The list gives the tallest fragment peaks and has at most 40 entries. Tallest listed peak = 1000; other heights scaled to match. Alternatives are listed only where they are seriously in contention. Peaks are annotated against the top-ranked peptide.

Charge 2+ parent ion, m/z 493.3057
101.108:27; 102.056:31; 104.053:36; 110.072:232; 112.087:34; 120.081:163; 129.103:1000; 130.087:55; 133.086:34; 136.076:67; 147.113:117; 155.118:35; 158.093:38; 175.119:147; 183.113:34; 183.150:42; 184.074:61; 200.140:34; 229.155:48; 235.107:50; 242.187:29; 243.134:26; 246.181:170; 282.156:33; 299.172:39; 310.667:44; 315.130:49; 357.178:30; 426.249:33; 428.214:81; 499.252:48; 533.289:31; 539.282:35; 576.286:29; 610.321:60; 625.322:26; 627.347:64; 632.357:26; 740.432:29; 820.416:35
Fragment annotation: none made
Likeliest peptide: unknown
Observed mass: 984.597 Da

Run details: Sample: Neurospora crassa. Conditions of this sample: strain: FGSC 2489; genotype: wild type; medium: Vogel's salts, pre-grown on 2% sucrose; treatment: glucomannodextrins; dose: 2 mM; time: 2 minute; extract: IMAC phosphopeptide enrichment. Digested with trypsin. The mass spectrometer used for acquisition was Q Exactive.